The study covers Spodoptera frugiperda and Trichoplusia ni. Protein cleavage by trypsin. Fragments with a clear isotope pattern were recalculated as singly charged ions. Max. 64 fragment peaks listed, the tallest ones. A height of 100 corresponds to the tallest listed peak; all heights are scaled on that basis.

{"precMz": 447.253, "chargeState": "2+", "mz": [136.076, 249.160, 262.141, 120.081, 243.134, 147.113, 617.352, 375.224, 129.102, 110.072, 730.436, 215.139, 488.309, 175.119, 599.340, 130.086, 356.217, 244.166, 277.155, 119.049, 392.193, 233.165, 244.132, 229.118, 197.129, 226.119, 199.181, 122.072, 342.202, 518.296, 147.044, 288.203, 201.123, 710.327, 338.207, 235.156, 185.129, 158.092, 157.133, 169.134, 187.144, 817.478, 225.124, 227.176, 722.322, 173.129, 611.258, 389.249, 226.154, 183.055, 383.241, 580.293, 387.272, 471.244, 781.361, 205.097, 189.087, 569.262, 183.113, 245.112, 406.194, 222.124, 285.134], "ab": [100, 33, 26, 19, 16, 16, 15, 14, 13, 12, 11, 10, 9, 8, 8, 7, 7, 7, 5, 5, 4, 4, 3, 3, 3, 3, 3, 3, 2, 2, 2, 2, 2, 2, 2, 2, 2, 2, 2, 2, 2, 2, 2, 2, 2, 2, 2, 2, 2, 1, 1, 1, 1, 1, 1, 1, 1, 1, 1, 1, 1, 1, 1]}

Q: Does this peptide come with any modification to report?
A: No modifications to list.

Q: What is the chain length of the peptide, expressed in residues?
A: 7 residues in total.

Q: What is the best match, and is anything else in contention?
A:
* YLELLDK: 99%

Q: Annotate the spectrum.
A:
- y1 +K, 147.113
- y2 +D, 262.141
- y3 +L, 375.224
- y4 +L, 488.309
- y5 +E, 617.352
- y6 +L, 730.436
- b2 +YL, 277.155
- b3 +E, 406.194
- y1-H2O, 129.102
- y1-NH3, 130.086
- y2-H2O, 244.132
- y2-NH3, 245.112
- y5-H2O, 599.340
- a2, 249.160
- internal LL-CO, 199.181
- internal LD-CO, 201.123
- internal LE-CO, 215.139
- internal LE-H2O, 225.124
- internal LL, 227.176
- internal LD, 229.118
- internal LE, 243.134
- internal LEL-H2O, 338.207
- internal LLD, 342.202
- internal LEL, 356.217
- internal ELLD, 471.244
- imm(Y), 136.076

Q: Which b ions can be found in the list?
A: b2 and b3.

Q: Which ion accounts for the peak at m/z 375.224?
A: That peak, m/z 375.224, is y3: the last 3 residues (LDK), charge 1+.

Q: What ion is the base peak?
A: m/z 136.076, ion imm(Y), the immonium ion of tyrosine.

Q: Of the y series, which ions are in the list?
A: y1, y2, y3, y4, y5 and y6.